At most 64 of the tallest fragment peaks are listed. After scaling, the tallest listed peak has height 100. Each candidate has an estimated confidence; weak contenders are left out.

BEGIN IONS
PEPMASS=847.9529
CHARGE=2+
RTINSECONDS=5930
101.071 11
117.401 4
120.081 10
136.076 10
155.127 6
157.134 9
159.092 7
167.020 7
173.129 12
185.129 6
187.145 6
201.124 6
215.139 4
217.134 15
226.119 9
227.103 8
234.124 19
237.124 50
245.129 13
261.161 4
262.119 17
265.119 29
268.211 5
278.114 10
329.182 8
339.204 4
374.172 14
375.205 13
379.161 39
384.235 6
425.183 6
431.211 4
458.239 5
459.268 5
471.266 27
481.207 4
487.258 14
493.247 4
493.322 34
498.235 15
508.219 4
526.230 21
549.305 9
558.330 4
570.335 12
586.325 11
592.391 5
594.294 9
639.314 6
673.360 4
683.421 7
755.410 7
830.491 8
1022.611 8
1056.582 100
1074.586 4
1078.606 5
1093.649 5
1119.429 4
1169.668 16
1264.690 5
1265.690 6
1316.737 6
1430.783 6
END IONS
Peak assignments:
101.07  immonium Q
120.08  immonium F
136.08  immonium Y
155.13  y1
227.10  PE internal
234.12  NF-CO internal
237.12  a2
261.16  FL internal
262.12  NF internal
265.12  b2
278.11  YN internal
374.17  PEF internal
375.21  NFL internal
379.16  b3
384.24  y3
425.18  YNF internal
471.27  y4
487.26  FLPE internal
498.24  a4
508.22  b4-H2O
526.23  b4
570.34  y5
586.33  PEFLV internal
639.31  b5
673.36  PEFLVS internal
683.42  y6
830.49  y7
1056.58  y9
1169.67  y10
1316.74  y11
1430.78  y12
Rank 1: TYNFLPEFLVSTQK(+8) - almost certain
Elemental formula: C74[13C]6H119N15[15N]2O23
Calculated monoisotopic mass: 1693.8807 Da
Error: +6.2 ppm
Explained intensity: 68%
Species: Homo sapiens
Measured neutral mass: 1693.891 Da

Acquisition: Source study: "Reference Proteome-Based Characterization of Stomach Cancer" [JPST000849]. The sample was sourced from Homo sapiens. The sample: strain: SNU-1; material: cells; health: stomach cancer; fraction: fraction 7. enzyme=trypsin. Fragmentation was carried out by HCD, with Q Exactive as the instrument.